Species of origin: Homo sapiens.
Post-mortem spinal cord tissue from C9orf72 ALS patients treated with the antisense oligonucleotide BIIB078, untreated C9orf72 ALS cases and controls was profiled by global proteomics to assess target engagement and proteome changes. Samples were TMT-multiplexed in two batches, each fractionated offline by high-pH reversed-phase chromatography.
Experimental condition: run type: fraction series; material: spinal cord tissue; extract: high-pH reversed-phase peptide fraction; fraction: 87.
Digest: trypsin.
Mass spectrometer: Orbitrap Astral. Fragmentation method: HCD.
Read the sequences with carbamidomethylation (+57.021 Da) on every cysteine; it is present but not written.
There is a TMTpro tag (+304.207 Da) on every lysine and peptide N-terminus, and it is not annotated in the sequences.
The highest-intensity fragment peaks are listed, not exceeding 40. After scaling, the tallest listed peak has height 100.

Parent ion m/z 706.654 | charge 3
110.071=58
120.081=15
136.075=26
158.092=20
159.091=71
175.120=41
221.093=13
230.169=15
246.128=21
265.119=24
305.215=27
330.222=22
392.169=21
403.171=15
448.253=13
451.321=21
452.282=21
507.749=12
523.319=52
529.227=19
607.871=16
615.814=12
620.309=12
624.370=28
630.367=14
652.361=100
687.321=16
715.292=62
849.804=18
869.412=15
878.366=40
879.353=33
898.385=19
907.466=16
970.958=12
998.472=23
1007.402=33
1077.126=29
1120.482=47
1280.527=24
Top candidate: FAEWCLEYGEHGCR [0.99]
PTMs: only the fixed ones | Formula: C87[13C]7H133N23[15N]2O27S2 | Theoretical neutral mass: 2116.9420 Da | Source protein: Glutathione S-transferase LANCL1 (LANCL1, O43813) | Species: Homo sapiens | Order not shown by the fragments: G9-E10, G12-C13
Interpreted peaks:
- 110.071: immonium H
- 120.081: immonium F
- 136.075: immonium Y
- 158.092: y1-NH3
- 159.091: immonium W
- 175.120: y1
- 221.093: int YG
- 265.119: y4++
- 305.215: tag ion
- 392.169: y3
- 452.282: b1
- 523.319: b2
- 529.227: y4
- 624.370: a3
- 652.361: b3
- 715.292: y6
- 878.366: y7
- 998.472: b5
- 1007.402: y8
- 1120.482: y9
- 1280.527: y10